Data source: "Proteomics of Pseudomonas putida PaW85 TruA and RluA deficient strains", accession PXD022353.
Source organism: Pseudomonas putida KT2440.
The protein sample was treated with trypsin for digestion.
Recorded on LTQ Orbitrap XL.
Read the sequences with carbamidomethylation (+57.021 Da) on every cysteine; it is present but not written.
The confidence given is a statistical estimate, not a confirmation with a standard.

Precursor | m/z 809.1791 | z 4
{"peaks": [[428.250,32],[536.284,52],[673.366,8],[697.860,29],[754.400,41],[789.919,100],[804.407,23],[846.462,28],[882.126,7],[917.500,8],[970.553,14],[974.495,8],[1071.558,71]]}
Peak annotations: 789.92 (b15²⁺), 1071.56 (y10), 536.28 (y10²⁺), 754.40 (b14²⁺), 697.86 (b13²⁺), 846.46 (b16²⁺), 804.41 (y7), 673.37 (y6), 974.50 (y9)
Best match: LSAHDLRPAQFSALAIIEQTPGLMQADLAR
Probability: 0.70
Also possible: LSAHDLRPAQFSALAIIDQNPGLMQADLAR isolated at M+1 (confidence 0.20)
Measured neutral mass: 3232.687 Da